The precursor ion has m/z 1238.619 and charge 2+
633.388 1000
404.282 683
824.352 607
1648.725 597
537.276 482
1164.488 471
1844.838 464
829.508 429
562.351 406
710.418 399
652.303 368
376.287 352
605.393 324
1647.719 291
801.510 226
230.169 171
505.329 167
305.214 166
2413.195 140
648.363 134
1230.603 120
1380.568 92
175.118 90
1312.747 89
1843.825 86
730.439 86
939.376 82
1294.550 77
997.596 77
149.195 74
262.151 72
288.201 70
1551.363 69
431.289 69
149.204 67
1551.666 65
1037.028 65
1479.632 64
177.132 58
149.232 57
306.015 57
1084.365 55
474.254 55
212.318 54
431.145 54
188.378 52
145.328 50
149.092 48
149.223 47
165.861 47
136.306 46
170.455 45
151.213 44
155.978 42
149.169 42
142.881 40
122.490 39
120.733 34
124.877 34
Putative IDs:
1. [TMTpro]-VTGAPVPAVSEPQDGDDFQSR (99%)
Modified residues: a TMTpro tag on the N-terminus
Chemical formula: C100[13C]7H167N27[15N]2O38
Calculated mass: 2475.2202 Da
Share of listed intensity explained: 65%
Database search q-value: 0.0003
Source protein: Small ribosomal subunit protein uS2m (Mrps2, Q924T2)
Taxon: Mus musculus
Residues the ladder does not order: P7-A8, S10-E11, P12-Q13, G15-D16, F18-Q19
Peaks accounted for: 633.388 b4, 404.282 b1, 824.352 y7, 537.276 y4, 1164.488 y10, 829.508 b6, 562.351 b3, 652.303 y5, 376.287 a1, 605.393 a4, 1647.719 y15, 801.510 a6, 505.329 b2, 305.214 whole tag, 1380.568 y12, 175.118 y1, 1312.747 b11, 1843.825 y17, 730.439 b5, 939.376 y8, 997.596 b8, 262.151 y2, 1479.632 y13

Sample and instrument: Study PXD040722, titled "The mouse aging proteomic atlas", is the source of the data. Species of origin: Mus musculus. Sample details: strain: C57BL/6J; genotype: wild type; mixed in run: ages 6, 15, 24 and 30 months. Protease: trypsin. Analysis was carried out on Orbitrap Fusion Lumos.